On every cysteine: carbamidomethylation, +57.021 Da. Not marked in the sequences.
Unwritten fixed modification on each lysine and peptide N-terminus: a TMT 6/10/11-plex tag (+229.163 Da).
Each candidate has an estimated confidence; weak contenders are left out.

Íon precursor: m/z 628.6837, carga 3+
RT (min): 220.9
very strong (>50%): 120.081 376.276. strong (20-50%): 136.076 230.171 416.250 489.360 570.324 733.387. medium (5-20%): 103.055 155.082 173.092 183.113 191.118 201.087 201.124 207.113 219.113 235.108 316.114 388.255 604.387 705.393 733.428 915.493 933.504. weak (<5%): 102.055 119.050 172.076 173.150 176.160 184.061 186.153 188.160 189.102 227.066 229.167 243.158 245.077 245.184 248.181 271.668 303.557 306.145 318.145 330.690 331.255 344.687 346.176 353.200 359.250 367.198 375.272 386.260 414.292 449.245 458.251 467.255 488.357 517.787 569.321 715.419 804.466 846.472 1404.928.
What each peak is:
376.28: y1+
489.36: y2+
245.18: y2++
604.39: y3+
733.43: y4+
804.47: y5+
416.25: b1+
570.32: b3+
733.39: b4+
846.47: b5+
933.50: b6+
359.25: y1-NH3+
715.42: y4-H2O+
915.49: b6-H2O+
388.26: a1+
705.39: a4+
155.08: int(PG)
173.09: int(AE-CO)
183.11: int(LS-H2O)
191.12: int(FA-CO)
201.09: int(AE)
201.12: int(LS)
207.11: int(SF-CO)
219.11: int(FA)
227.07: int(ED-H2O)
235.11: int(SF)
245.08: int(ED)
306.15: int(SFA)
316.11: int(AED)
318.15: int(PGY)
102.06: immonium E
120.08: immonium F
136.08: immonium Y
230.17: whole tag
Call: WPGYLSFAEDIK
Certainty: 0.99
Modified residues: only the fixed ones
Molecular formula: C85[13C]8H136N16[15N]2O23
Theoretical neutral mass: 1883.0235 Da
Backbone bonds with an ion: 10 of 11
Neutral mass: 1883.029 Da
Residues whose order the peaks leave open: P2-G3

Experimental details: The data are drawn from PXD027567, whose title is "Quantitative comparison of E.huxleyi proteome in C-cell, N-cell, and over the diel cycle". Organism: Emiliania huxleyi. Protein cleavage by trypsin. Mass spectrometer: Q Exactive HF. Fragmentation method: HCD.